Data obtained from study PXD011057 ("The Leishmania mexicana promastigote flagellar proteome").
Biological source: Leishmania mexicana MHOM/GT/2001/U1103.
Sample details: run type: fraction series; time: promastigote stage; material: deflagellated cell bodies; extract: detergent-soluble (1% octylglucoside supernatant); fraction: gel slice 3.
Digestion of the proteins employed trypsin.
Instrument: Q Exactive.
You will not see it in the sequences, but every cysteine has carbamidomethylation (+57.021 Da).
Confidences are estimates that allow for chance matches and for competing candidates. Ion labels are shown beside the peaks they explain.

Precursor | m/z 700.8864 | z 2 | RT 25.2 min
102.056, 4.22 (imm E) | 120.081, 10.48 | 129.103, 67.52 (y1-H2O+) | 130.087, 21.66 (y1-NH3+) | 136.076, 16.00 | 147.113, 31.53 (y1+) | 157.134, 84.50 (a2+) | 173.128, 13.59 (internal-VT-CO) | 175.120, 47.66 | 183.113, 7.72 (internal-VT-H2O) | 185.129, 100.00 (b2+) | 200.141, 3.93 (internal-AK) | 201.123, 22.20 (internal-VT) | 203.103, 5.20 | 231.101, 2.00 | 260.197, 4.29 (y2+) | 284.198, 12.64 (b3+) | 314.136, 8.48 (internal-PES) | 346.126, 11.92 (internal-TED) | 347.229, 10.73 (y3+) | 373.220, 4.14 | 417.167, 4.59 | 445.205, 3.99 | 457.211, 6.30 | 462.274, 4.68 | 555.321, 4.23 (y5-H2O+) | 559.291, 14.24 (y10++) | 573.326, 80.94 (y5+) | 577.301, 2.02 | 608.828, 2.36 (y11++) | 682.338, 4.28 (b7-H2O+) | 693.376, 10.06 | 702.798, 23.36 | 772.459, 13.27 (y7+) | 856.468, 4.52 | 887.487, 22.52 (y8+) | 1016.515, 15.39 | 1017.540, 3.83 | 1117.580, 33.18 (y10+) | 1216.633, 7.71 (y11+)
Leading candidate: ALVTEDAKPESIK - 99%
Mods: none; Molecular formula: C61H105N15O22; Monoisotopic mass: 1399.7559 Da; Precursor error: +1.7 ppm; Taxon: Leishmania mexicana; Order not fixed by the main ion series: A1-L2, T4-E5, A7-K8, P9-E10